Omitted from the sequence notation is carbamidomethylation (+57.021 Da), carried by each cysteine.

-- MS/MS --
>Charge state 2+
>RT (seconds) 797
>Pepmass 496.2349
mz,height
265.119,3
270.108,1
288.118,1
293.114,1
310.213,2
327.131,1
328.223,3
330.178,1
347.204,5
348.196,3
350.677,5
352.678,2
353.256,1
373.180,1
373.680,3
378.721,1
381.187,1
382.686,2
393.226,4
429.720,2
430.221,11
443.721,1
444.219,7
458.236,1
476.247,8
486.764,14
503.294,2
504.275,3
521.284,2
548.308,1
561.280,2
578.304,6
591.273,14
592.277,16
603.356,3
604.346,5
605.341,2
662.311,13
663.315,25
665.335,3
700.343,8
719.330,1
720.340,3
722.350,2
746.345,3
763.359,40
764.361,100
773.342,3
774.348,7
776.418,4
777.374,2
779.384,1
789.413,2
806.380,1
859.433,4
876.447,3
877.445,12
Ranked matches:
1. [Gln->pyro-Glu]-QTGGSGQFAR (90%)
Elemental formula: C41H62N14O15
Precursor error: +3.4 ppm
Explained intensity: 6%
Order taken from the database: Q1-T2, F8-R10
Fragment ions: 270.108 b3, 327.131 b4, 352.678 y7-H2O^2+, 381.187 y8-H2O^2+, 393.226 y3, 521.284 y4, 561.280 y5-NH3, 578.304 y5, 665.335 y6, 722.350 y7, 779.384 y8
Likely also present: LLTADETAR, charge 2, m/z 495.27; its peaks: 328.223 b3, 347.204 y3, 476.247 y4, 591.273 y5, 662.311 y6, 763.359 y7, 876.447 y8

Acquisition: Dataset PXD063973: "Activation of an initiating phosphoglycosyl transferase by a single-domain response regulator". This sample is of Myxococcus xanthus DK 1622 origin. Experimental condition: strain: DK1622 background; material: cells. The proteins had been digested by trypsin. Data were collected with HCD fragmentation on Orbitrap Exploris 480.